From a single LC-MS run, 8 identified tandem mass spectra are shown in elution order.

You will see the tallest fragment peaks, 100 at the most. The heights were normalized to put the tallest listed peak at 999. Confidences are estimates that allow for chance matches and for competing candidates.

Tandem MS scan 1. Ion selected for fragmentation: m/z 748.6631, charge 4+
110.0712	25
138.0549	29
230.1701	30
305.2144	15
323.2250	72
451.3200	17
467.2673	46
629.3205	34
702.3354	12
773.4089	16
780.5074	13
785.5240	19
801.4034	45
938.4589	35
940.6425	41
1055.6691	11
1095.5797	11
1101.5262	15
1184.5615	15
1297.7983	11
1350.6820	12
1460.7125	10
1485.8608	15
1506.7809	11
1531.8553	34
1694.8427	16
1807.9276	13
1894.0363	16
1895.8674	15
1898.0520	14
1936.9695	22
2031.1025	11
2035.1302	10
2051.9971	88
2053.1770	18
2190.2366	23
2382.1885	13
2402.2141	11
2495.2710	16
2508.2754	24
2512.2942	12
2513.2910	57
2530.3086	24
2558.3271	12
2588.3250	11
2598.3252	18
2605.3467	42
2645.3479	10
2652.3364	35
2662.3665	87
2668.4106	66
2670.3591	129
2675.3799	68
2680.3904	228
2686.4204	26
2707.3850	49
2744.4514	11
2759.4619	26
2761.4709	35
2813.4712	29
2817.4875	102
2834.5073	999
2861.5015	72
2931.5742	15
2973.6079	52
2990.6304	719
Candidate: [TMTpro]-RGQTC[Carbamidomethyl]VVHYTGMLEDGK[TMTpro]K[TMTpro], high, 90%
Ions assigned:
451.3200 → y1
940.6425 → y3
1055.6691 → y4
1297.7983 → y6
1485.8608 → y8
1506.7809 → b10
1694.8427 → b12
1807.9276 → b13
1936.9695 → b14
2051.9971 → b15
110.0712 → imm H
305.2144 → intact tag

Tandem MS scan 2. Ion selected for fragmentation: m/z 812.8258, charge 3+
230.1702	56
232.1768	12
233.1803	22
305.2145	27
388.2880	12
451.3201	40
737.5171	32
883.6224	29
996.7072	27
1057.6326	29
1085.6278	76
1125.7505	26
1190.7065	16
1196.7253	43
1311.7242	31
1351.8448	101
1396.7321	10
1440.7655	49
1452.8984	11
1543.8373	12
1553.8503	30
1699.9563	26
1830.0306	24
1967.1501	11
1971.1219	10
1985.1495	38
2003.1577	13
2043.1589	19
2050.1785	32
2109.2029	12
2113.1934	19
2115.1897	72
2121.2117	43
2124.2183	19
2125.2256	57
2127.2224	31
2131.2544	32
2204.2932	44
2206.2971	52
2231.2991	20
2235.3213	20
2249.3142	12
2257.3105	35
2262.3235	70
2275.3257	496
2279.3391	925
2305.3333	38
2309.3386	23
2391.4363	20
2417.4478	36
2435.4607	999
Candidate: [TMTpro]-K[TMTpro]C[Carbamidomethyl]STPEEIK[TMTpro]K[TMTpro], high, 90%
Ions assigned:
451.3201 → y1
883.6224 → y2
996.7072 → y3
1125.7505 → y4
1351.8448 → y6
1452.8984 → y7
1699.9563 → y9
737.5171 → b1
1085.6278 → b4
1311.7242 → b6
1440.7655 → b7
1553.8503 → b8
1057.6326 → a4
305.2145 → intact tag

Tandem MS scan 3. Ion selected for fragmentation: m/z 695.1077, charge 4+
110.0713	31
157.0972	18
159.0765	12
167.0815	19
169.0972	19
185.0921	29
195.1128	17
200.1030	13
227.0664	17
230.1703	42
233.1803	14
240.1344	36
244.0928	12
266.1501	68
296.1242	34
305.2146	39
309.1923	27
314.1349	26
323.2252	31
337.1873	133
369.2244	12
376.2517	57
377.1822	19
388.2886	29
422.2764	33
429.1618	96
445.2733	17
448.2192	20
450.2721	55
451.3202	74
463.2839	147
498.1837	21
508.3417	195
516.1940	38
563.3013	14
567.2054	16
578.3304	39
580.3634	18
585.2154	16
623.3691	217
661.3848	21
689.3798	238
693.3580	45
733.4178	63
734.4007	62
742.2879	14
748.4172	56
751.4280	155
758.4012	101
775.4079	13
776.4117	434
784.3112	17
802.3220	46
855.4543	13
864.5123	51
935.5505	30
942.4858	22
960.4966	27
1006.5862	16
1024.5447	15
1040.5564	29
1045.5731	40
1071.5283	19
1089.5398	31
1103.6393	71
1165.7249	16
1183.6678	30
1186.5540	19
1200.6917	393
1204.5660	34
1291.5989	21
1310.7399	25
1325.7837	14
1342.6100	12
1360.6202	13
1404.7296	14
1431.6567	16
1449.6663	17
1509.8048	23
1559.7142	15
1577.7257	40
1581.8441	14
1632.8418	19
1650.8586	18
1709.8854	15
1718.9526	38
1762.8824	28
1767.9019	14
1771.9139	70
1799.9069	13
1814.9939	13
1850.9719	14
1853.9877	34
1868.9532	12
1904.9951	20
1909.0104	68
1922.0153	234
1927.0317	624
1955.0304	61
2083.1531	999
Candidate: [TMTpro]-ASPESPSEDSSAQPPAAIQDGK[TMTpro], very high, 99%
Ions assigned:
451.3202 → y1
508.3417 → y2
623.3691 → y3
751.4280 → y4
864.5123 → y5
935.5505 → y6
1006.5862 → y7
1103.6393 → y8
1200.6917 → y9
376.2517 → b1
463.2839 → b2
689.3798 → b4
776.4117 → b5
960.4966 → b7
1089.5398 → b8
1204.5660 → b9
1291.5989 → b10
1449.6663 → b12
1577.7257 → b13
733.4178 → y4-H2O
734.4007 → y4-NH3
1183.6678 → y9-NH3
1310.7399 → y10-H2O
1799.9069 → y15-H2O
445.2733 → b2-H2O
758.4012 → b5-H2O
855.4543 → b6-H2O
942.4858 → b7-H2O
1071.5283 → b8-H2O
1186.5540 → b9-H2O
1360.6202 → b11-H2O
1431.6567 → b12-H2O
1559.7142 → b13-H2O
661.3848 → a4
748.4172 → a5
157.0972 → internal SP-CO
159.0765 → internal SA
167.0815 → internal SP-H2O
169.0972 → internal PA
185.0921 → internal SP
195.1128 → internal PP
200.1030 → internal AQ
240.1344 → internal PAA
244.0928 → internal QD
266.1501 → internal PPA
296.1242 → internal SPE-H2O
314.1349 → internal SPE
337.1873 → internal PPAA
429.1618 → internal PSED
450.2721 → internal PPAAI
516.1940 → internal PSEDS
578.3304 → internal PPAAIQ
305.2146 → intact tag

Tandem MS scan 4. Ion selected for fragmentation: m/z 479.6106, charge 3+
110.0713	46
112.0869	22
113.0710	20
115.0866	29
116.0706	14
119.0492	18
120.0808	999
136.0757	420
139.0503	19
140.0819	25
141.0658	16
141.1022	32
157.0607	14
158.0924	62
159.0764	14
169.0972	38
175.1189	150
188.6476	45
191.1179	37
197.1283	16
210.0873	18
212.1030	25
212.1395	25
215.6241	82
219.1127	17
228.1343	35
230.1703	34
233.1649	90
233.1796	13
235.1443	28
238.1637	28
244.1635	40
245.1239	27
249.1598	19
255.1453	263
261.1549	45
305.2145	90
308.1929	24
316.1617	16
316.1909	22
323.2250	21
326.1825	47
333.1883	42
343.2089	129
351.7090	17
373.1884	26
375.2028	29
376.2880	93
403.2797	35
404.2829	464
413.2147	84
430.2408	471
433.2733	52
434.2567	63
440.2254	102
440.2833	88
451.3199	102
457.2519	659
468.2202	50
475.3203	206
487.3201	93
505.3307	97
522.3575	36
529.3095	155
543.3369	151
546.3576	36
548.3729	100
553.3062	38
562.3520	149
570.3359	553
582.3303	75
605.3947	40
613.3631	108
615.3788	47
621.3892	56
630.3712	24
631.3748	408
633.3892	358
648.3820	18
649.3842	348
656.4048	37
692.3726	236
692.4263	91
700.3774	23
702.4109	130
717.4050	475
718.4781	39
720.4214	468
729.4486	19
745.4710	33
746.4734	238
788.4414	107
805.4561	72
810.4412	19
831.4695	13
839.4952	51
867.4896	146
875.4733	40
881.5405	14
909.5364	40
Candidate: [TMTpro]-VASSAFLNAPR, very high, 99%
Ions assigned:
175.1189 → y1
343.2089 → y3
457.2519 → y4
570.3359 → y5
717.4050 → y6
788.4414 → y7
875.4733 → y8
404.2829 → b1
475.3203 → b2
562.3520 → b3
649.3842 → b4
720.4214 → b5
867.4896 → b6
158.0924 → y1-NH3
255.1453 → y2-NH3
326.1825 → y3-NH3
440.2254 → y4-NH3
553.3062 → y5-NH3
700.3774 → y6-NH3
631.3748 → b4-H2O
702.4109 → b5-H2O
376.2880 → a1
621.3892 → a4
692.4263 → a5
839.4952 → a6
141.0658 → internal AS-H2O
141.1022 → internal AP-CO
159.0764 → internal AS
169.0972 → internal AP
191.1179 → internal AF-CO
219.1127 → internal AF
228.1343 → internal LN
375.2028 → internal FLN
112.0869 → imm R-NH3
120.0808 → imm F
305.2145 → intact tag
Probable second peptide in the scan: [TMTpro]-VTQLYVPASR (3+), giving y3 333.1883, y4 430.2408, b2 505.3307, y5 529.3095, b3 633.3892, y6 692.3726, b4 746.4734, y7 805.4561, b5 909.5364

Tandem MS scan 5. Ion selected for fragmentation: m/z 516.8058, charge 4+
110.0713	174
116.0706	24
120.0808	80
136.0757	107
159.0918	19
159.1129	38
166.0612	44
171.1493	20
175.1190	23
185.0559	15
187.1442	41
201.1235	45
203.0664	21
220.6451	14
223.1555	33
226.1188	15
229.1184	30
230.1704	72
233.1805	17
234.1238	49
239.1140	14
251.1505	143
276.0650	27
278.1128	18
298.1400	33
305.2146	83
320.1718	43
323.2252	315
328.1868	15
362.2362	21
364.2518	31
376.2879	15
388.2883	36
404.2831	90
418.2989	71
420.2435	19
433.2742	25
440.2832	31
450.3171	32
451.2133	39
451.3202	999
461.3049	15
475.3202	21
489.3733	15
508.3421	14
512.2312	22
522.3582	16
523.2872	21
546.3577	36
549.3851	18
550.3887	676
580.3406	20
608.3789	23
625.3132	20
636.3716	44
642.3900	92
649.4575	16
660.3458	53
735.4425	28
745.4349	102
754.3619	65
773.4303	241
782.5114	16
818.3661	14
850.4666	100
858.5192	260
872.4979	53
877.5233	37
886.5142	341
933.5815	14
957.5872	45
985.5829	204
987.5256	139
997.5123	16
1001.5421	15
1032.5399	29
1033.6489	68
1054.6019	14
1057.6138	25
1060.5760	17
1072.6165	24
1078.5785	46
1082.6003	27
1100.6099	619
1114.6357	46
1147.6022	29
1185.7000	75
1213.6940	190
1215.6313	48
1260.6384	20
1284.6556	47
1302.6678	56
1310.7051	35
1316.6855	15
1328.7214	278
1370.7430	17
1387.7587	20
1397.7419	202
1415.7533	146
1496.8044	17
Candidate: [TMTpro]-LHSMIVDLDSVVK[TMTpro], very high, 99%
Ions assigned:
451.3202 → y1
550.3887 → y2
649.4575 → y3
418.2989 → b1
642.3900 → b3
773.4303 → b4
886.5142 → b5
985.5829 → b6
1100.6099 → b7
1213.6940 → b8
1328.7214 → b9
1415.7533 → b10
1082.6003 → b7-H2O
1310.7051 → b9-H2O
1397.7419 → b10-H2O
1496.8044 → b11-H2O
745.4349 → a4
858.5192 → a5
957.5872 → a6
1072.6165 → a7
1185.7000 → a8
1387.7587 → a10
185.0559 → internal DS-H2O
201.1235 → internal DL-CO
203.0664 → internal DS
229.1184 → internal DL
328.1868 → internal IVD
110.0713 → imm H
305.2146 → intact tag

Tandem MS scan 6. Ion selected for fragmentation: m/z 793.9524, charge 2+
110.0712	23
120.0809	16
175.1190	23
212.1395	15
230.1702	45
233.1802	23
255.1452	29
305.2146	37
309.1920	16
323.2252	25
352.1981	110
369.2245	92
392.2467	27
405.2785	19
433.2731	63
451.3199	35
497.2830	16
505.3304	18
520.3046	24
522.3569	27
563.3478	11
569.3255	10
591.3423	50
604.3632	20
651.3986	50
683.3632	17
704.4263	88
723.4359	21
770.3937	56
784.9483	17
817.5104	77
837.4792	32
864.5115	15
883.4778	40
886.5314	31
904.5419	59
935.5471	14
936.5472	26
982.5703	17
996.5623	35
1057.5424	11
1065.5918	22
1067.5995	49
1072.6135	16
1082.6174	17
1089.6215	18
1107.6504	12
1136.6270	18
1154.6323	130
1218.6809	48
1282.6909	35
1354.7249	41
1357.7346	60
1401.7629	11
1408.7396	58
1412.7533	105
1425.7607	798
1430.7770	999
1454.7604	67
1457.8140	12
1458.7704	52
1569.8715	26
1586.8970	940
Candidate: [TMTpro]-QSALISWQPPR, very high, 99%
Ions assigned:
175.1190 → y1
369.2245 → y3
497.2830 → y4
683.3632 → y5
770.3937 → y6
883.4778 → y7
996.5623 → y8
1067.5995 → y9
1154.6323 → y10
433.2731 → b1
520.3046 → b2
591.3423 → b3
704.4263 → b4
817.5104 → b5
904.5419 → b6
1218.6809 → b8
255.1452 → y2-NH3
352.1981 → y3-NH3
1136.6270 → y10-H2O
886.5314 → b6-H2O
1072.6135 → b7-H2O
405.2785 → a1
563.3478 → a3
784.9483 → parent-H2O 2+
1586.8970 → parent
305.2146 → intact tag

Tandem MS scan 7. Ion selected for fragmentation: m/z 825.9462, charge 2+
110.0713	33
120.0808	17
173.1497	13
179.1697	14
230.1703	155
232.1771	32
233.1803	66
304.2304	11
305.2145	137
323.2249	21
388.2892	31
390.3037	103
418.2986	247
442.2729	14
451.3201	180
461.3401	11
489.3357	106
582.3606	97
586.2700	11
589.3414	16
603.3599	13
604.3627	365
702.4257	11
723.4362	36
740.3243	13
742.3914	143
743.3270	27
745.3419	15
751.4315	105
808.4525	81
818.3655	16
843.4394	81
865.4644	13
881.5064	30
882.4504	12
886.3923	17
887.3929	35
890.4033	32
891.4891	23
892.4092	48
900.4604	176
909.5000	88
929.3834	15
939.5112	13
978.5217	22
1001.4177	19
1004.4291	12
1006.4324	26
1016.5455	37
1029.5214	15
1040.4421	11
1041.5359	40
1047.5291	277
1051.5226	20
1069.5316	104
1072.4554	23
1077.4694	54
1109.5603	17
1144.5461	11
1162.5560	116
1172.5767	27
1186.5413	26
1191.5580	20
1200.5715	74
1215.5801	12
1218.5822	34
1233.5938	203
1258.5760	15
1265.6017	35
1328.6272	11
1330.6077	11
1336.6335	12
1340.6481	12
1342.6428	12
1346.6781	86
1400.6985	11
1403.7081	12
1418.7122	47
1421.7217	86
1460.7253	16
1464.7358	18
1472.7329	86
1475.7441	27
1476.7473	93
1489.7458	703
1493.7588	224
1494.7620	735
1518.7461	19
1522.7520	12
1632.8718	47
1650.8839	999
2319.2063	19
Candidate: [TMTpro]-LADFGTC[Carbamidomethyl]MK[TMTpro], very high, 99%
Ions assigned:
451.3201 → y1
582.3606 → y2
742.3914 → y3
843.4394 → y4
900.4604 → y5
1047.5291 → y6
1162.5560 → y7
1233.5938 → y8
418.2986 → b1
489.3357 → b2
604.3627 → b3
751.4315 → b4
808.4525 → b5
909.5000 → b6
1069.5316 → b7
1200.5715 → b8
882.4504 → y5-H2O
1029.5214 → y6-H2O
1144.5461 → y7-H2O
1215.5801 → y8-H2O
891.4891 → b6-H2O
1051.5226 → b7-H2O
390.3037 → a1
461.3401 → a2
723.4362 → a4
881.5064 → a6
1041.5359 → a7
1172.5767 → a8
1650.8839 → parent
120.0808 → imm F
305.2145 → intact tag

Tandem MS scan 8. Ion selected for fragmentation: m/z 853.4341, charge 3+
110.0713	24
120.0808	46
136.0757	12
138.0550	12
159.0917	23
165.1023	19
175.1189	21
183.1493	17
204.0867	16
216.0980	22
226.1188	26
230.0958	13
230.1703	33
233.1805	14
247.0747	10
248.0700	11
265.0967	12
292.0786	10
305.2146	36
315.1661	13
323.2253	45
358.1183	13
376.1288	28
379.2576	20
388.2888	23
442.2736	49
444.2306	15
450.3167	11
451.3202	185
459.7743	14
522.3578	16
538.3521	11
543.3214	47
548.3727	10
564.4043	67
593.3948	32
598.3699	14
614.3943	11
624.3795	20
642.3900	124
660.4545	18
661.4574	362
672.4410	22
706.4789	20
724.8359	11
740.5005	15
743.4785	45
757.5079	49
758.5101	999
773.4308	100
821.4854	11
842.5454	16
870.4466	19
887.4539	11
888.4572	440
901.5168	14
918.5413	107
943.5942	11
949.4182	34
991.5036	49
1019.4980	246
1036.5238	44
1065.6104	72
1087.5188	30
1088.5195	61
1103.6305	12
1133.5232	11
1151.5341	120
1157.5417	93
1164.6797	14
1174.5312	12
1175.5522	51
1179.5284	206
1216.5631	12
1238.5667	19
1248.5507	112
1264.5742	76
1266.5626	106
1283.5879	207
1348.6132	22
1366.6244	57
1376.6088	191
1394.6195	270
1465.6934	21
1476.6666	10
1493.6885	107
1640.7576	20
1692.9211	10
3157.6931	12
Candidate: [TMTpro]-HTVMDMC[Carbamidomethyl]SQVFC[Carbamidomethyl]PPLK[TMTpro], very high, 99%
Ions assigned:
451.3202 → y1
564.4043 → y2
661.4574 → y3
758.5101 → y4
918.5413 → y5
459.7743 → y5 2+
1065.6104 → y6
1164.6797 → y7
442.2736 → b1
543.3214 → b2
642.3900 → b3
773.4308 → b4
888.4572 → b5
1019.4980 → b6
1179.5284 → b7
1266.5626 → b8
1394.6195 → b9
1493.6885 → b10
1640.7576 → b11
949.4182 → b13 2+
740.5005 → y4-H2O
901.5168 → y5-NH3
624.3795 → b3-H2O
870.4466 → b5-H2O
1248.5507 → b8-H2O
1376.6088 → b9-H2O
1476.6666 → b10-NH3
614.3943 → a3
991.5036 → a6
1151.5341 → a7
1238.5667 → a8
1366.6244 → a9
1465.6934 → a10
216.0980 → internal SQ
247.0747 → internal MD
248.0700 → internal C[Carbamidomethyl]S
292.0786 → internal MC[Carbamidomethyl]
315.1661 → internal SQV
358.1183 → internal C[Carbamidomethyl]SQ-H2O
376.1288 → internal C[Carbamidomethyl]SQ
110.0713 → imm H
120.0808 → imm F
305.2146 → intact tag

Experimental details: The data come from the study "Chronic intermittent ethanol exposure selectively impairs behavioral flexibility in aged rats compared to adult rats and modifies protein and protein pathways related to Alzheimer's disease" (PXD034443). Source organism: Rattus norvegicus. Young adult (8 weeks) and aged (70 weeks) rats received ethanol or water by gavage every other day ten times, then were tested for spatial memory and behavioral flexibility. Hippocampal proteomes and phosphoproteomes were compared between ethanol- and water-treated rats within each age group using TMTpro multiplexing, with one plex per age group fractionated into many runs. Conditions of this sample: material: hippocampus; time: young adult (8 weeks old at start); tmt mix: ethanol gavage and water gavage rats; fraction: 11. enzyme=trypsin. Spectrometer: Q Exactive HF.